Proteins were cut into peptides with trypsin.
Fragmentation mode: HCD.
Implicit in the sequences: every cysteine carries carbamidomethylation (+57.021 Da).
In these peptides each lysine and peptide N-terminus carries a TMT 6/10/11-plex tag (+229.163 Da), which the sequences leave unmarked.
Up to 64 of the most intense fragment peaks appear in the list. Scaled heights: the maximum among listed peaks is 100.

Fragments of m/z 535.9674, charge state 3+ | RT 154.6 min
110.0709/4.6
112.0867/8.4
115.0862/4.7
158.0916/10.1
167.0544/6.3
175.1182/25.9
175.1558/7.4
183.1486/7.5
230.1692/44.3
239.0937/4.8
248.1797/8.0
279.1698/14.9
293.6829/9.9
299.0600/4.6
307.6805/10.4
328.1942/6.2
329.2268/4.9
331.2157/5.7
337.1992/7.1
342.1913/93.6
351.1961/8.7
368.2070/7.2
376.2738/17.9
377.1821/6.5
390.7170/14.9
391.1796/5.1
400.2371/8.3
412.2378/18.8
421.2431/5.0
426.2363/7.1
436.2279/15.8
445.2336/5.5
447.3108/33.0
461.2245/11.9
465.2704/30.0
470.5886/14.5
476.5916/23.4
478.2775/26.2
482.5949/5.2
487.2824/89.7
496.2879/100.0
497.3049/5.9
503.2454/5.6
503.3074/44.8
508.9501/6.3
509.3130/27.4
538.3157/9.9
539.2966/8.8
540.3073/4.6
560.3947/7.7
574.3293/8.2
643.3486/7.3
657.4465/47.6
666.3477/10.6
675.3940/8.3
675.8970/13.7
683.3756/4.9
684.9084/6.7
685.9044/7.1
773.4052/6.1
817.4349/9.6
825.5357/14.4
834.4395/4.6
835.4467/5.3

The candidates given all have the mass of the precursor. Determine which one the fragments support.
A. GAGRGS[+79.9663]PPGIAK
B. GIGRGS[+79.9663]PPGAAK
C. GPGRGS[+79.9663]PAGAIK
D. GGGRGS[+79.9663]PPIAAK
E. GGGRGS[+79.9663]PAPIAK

Best fit: E
The b and y ion matches total 3 for A, 2 for B, 2 for C, 6 for D and 9 for E.

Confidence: 99%
Assignments: 112.0867 imm(R-NH3), 230.1692 intact tag, 279.1698 b(4)++, 307.6805 b(5)++, 329.2268 y(4)++, 342.1913 b(6)-H3PO4++, 376.2738 y(1), 390.7170 b(7)-H3PO4++, 391.1796 b(6)++, 426.2363 b(8)-H3PO4++, 447.3108 y(2), 503.3074 p-H3PO4+++, 540.3073 b(4)-NH3, 560.3947 y(3), 657.4465 y(4), 683.3756 b(6)-H3PO4, 825.5357 y(6)